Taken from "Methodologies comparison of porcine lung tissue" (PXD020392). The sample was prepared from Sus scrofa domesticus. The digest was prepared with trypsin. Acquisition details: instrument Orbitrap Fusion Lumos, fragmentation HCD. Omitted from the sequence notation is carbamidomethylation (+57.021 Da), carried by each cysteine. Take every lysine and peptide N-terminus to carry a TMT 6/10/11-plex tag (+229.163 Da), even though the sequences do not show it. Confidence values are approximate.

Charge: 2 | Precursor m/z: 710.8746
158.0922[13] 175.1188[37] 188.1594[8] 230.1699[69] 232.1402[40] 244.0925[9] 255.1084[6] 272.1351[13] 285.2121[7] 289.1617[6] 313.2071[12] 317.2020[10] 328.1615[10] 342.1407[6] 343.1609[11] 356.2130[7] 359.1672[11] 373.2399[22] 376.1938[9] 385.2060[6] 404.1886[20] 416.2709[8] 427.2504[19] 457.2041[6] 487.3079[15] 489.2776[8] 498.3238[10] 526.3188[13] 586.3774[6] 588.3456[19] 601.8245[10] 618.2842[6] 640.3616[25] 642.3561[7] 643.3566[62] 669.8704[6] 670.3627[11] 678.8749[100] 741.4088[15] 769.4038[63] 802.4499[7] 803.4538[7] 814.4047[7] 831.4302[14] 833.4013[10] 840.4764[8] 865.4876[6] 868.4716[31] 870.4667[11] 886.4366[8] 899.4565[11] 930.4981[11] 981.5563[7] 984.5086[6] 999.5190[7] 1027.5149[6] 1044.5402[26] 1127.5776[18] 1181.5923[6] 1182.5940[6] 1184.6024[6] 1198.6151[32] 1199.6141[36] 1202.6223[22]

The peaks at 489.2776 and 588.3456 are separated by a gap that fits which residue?
The interval measures 99.0680 and matches valine (V), residue mass 99.0684.

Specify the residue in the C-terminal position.
Arginine, R.

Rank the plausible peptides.
M[Oxidation]NVNEVISNR 0.99

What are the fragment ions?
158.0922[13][y1-NH3] 175.1188[37][y1] 188.1594[8][?] 230.1699[69][tag ion] 232.1402[40][?] 244.0925[9][?] 255.1084[6][?] 272.1351[13][y2-NH3] 285.2121[7][?] 289.1617[6][y2] 313.2071[12][?] 317.2020[10][?] 328.1615[10][?] 342.1407[6][?] 343.1609[11][?] 356.2130[7][?] 359.1672[11][y3-NH3] 373.2399[22][?] 376.1938[9][y3] 385.2060[6][?] 404.1886[20][?] 416.2709[8][?] 427.2504[19][b2-CH4SO] 457.2041[6][?] 487.3079[15][?] 489.2776[8][y4] 498.3238[10][?] 526.3188[13][b3-CH4SO] 586.3774[6][?] 588.3456[19][y5] 601.8245[10][?] 618.2842[6][?] 640.3616[25][b4-CH4SO] 642.3561[7][?] 643.3566[62][?] 669.8704[6][?] 670.3627[11][?] 678.8749[100][p-CH4SO++] 741.4088[15][?] 769.4038[63][b5-CH4SO] 802.4499[7][?] 803.4538[7][?] 814.4047[7][y7-NH3] 831.4302[14][y7] 833.4013[10][b5] 840.4764[8][?] 865.4876[6][?] 868.4716[31][b6-CH4SO] 870.4667[11][?] 886.4366[8][?] 899.4565[11][?] 930.4981[11][y8] 981.5563[7][b7-CH4SO] 984.5086[6][?] 999.5190[7][?] 1027.5149[6][y9-NH3] 1044.5402[26][y9] 1127.5776[18][?] 1181.5923[6][?] 1182.5940[6][?] 1184.6024[6][?] 1198.6151[32][?] 1199.6141[36][?] 1202.6223[22][?]